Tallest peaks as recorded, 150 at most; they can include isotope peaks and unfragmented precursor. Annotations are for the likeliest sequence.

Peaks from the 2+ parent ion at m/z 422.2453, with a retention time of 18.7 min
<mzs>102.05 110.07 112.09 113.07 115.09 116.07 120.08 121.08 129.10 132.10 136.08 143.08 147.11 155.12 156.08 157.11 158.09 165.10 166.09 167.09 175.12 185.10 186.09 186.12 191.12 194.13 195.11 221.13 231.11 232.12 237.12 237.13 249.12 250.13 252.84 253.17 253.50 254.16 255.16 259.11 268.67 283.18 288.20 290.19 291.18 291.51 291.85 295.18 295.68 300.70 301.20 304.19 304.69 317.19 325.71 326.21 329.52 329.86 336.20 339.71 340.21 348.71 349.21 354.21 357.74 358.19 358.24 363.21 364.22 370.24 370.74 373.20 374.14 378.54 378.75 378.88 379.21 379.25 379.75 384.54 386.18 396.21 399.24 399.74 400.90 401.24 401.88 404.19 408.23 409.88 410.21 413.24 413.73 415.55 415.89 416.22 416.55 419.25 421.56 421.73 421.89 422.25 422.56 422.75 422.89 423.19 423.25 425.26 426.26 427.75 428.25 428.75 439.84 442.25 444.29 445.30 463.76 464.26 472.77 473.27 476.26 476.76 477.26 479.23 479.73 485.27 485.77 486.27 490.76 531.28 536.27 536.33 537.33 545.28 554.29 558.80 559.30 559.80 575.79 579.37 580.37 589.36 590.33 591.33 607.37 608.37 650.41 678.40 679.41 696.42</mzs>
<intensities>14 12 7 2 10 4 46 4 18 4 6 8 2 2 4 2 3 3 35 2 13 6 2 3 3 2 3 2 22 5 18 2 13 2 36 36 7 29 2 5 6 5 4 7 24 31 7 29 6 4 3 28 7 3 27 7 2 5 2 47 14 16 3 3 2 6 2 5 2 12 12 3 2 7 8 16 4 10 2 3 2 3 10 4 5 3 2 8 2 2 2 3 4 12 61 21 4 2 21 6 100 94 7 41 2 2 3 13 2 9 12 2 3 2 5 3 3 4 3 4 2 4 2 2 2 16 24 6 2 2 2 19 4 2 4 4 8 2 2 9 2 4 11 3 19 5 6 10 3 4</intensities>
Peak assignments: 166.09 (y1) | 237.12 (y2) | 590.33 (y6) | 254.16 (b2) | 408.23 (b4) | 536.33 (b5) | 268.67 (b5++) | 607.37 (b6) | 304.19 (b6++) | 678.40 (b7) | 339.71 (b7++) | 237.13 (b2-NH3) | 589.36 (b6-H2O) | 295.18 (b6-H2O++) | 579.37 (a6) | 650.41 (a7) | 413.24 (precursor-H2O++) | 413.73 (precursor-NH3++) | 422.25 (precursor++) | 283.18 (int(PGK)) | 354.21 (int(PGKA)) | 112.09 (R-NH3 immonium) | 120.08 (F immonium) | 121.08 (F immonium isotope) | 167.09 (y1 isotope) | 255.16 (b2 isotope) | 295.68 (b6-H2O++ isotope) | 304.69 (b6++ isotope) | 340.21 (b7++ isotope) | 422.75 (precursor++ isotope) | 423.25 (precursor++ 2nd isotope) | 537.33 (b5 isotope) | 580.37 (a6 isotope) | 591.33 (y6 isotope) | 608.37 (b6 isotope) | 679.41 (b7 isotope)
Rank 1: PRPGKAAF
Confidence in the match: almost certain, 98%
Molecular formula: C39H62N12O9; Mass error: -0.3 ppm; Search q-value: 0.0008; Protein: Lysine-specific demethylase 4B (KDM4B, O94953); Neutral mass: 842.476 Da; Residues the ladder does not order: P1-R2, P3-G4

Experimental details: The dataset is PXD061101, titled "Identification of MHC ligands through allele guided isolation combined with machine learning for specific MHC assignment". Derived from Homo sapiens. Experimental condition: strain: LP-1; material: cell line MHC class I immunopeptides; extract: sequential acetonitrile elution (mix). Which protease was used? None; the peptides were measured undigested. Peptides were fragmented with HCD and the spectra were recorded on Q Exactive.